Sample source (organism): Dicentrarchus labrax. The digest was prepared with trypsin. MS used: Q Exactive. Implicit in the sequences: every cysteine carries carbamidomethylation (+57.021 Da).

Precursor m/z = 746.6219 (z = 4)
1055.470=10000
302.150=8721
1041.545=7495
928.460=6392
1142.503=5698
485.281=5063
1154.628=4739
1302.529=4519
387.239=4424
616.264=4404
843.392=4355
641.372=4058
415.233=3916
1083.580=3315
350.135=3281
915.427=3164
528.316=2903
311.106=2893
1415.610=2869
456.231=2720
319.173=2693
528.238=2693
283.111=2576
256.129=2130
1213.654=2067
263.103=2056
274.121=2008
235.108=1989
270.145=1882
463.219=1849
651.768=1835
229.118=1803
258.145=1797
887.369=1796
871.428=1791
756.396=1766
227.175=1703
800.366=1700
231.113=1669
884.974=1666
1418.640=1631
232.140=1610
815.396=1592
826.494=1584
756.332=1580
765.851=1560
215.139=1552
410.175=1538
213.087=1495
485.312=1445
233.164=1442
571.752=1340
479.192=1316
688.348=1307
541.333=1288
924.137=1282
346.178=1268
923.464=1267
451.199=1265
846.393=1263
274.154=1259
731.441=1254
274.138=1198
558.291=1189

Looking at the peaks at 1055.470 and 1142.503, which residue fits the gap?
Between the peaks lies a gap of 87.033, matching serine (S), for which the residue mass is 87.032.

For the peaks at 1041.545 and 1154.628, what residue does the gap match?
Here the gap is 113.083, a match for leucine or isoleucine (L/I) with its residue mass of 113.084.

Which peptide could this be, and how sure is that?
LKGIEEEEILPGFILCSPDNLCHSGR - secure, 99%

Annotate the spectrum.
  1055.470 y9
  302.150 internal PGF
  1041.545 b9
  928.460 b8
  1142.503 y10
  1154.628 b10
  1302.529 y11
  616.264 y5
  843.392 y7
  415.233 internal LPGF
  915.427 y16^2+
  528.316 internal PGFIL
  1415.610 y12
  456.231 y4
  319.173 y3
  528.238 y9^2+
  274.121 internal LC
  651.768 y11^2+
  227.175 internal IL
  232.140 y2
  756.332 y13-17^2+
  213.087 internal PD
  571.752 y10^2+
  688.348 internal PGFILC
  541.333 b5